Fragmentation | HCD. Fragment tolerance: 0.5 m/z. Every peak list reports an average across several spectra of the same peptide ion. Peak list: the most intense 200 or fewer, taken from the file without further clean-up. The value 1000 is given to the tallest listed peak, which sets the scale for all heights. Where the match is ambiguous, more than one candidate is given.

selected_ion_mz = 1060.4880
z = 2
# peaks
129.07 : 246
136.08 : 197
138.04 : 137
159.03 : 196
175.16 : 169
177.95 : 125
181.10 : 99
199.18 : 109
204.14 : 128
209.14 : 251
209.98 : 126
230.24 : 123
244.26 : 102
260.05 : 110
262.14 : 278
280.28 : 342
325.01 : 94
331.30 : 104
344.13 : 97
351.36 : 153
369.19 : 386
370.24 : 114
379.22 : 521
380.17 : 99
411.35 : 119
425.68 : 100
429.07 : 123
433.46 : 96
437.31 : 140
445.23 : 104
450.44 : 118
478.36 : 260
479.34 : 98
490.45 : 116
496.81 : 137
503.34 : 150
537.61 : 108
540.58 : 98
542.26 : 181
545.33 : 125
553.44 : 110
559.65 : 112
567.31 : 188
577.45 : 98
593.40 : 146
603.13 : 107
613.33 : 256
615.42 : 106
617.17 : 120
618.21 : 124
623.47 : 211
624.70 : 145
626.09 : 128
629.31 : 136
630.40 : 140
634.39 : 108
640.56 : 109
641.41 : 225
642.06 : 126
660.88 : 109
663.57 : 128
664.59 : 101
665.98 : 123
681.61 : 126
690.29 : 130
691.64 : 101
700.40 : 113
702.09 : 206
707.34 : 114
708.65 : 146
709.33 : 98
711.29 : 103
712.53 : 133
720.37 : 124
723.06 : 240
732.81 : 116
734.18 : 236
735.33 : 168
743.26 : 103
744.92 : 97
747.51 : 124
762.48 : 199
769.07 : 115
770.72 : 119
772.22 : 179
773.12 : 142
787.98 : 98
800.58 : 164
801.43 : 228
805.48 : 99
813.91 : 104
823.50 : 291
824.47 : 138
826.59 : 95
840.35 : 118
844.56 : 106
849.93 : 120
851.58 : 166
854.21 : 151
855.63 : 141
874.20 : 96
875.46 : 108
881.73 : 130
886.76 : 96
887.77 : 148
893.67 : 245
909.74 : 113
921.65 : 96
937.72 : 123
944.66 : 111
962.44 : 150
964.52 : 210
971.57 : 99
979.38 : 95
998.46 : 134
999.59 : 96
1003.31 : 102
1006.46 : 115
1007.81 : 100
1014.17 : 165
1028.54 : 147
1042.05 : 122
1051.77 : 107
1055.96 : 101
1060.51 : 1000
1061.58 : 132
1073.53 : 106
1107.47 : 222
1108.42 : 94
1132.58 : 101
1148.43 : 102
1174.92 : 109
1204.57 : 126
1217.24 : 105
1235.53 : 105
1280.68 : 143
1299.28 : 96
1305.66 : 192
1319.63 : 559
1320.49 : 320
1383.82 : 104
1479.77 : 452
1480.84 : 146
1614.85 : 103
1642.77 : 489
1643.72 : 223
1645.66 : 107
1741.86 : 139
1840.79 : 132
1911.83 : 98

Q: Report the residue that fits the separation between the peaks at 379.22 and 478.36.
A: For a gap of 99.14, the match is valine (V), with residue mass 99.07.

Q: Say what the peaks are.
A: 1319.63 (y11+), 379.22 (b4+), 1642.77 (y13+), 1479.77 (y12+), 369.19 (y3+), 280.28 (b3+), 1320.49 (y11+ 13C), 262.14 (b3-H2O+), 478.36 (b5+), 209.14 (b2+), 801.43 (b7+), 641.41 (b6+), 1643.72 (y13+ 13C), 1107.47 (y9+), 623.47 (b6-H2O+), 136.08 (imm. Y), 175.16 (y1+), 351.36 (a4+ or y3-H2O+), 593.40 (y5-NH3+), 1480.84 (y12+ 13C), 1741.86 (y14+), 1840.79 (y15+), 1204.57 (y10-H2O+), 370.24 (y3+ 13C), 1051.77 (p-H2O++), 181.10 (a2+), 380.17 (b4+ 13C), 1911.83 (y16+), 1108.42 (y9+ 13C)

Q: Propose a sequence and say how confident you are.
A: HAAVVYC(cam)PDC(cam)SSYLQPPR (confident, 99%)

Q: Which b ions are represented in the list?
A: b2, b3, b4, b5, b6 and b7.

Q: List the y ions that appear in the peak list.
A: y1, y3, y9, y11, y12, y13, y14, y15 and y16.

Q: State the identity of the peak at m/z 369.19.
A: The m/z 369.19 peak is y3+, meaning the last 3 residues (PPR), charge 1+.